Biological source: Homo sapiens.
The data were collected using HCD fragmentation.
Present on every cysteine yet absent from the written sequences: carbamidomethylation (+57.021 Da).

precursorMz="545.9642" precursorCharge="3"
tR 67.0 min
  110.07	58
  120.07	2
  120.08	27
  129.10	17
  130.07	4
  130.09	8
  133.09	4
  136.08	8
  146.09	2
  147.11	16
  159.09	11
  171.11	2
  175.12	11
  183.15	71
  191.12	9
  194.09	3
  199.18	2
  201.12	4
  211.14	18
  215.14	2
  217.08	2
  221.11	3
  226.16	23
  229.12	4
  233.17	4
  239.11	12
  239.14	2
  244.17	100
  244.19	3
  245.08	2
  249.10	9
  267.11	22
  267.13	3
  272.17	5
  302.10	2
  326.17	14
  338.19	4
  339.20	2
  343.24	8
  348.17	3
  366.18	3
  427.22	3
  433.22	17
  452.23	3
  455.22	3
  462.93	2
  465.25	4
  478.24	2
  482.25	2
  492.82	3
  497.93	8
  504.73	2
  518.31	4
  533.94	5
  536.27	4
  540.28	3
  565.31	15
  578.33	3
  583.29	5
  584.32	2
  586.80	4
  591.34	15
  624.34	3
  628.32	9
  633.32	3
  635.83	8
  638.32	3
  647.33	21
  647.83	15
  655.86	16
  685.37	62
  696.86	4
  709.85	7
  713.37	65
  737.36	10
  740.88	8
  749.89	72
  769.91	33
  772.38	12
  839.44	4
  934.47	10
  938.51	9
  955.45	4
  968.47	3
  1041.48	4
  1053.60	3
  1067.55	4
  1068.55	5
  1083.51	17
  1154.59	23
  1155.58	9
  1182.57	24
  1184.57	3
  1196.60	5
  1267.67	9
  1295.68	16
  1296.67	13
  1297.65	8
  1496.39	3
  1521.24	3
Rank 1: PLDEGASERPLQVPK
ID confidence: 99%
Lower-ranked matches: none close
Mods: none; Formula: C71H118N20O24; Calculated monoisotopic mass: 1634.8628 Da; Error: +4.9 ppm; Intensity explained: 40%; Protein: Inositol polyphosphate 5-phosphatase OCRL (OCRL, Q01968); Position in protein: 722-736; Taxon: Homo sapiens; Order taken from the database: G5-A6, S7-R9, P10-L11
Assigned peaks:
- y(1)-H2O, 129.10
- y(1)-NH3, 130.09
- y(1), 147.11
- a(2), 183.15
- b(2), 211.14
- y(2)-H2O, 226.16
- y(2), 244.17
- internal DEG, 302.10
- b(3), 326.17
- internal PLQ, 339.20
- y(3), 343.24
- a(4), 427.22
- b(4), 455.22
- b(9)++, 478.24
- prec-NH3+++, 540.28
- b(11)++, 583.29
- y(11)++, 591.34
- b(12)-H2O++, 638.32
- b(12)++, 647.33
- y(12)++, 655.86
- b(13)++, 696.86
- y(13)++, 713.37
- y(14)++, 769.91
- b(9), 955.45
- y(9), 1053.60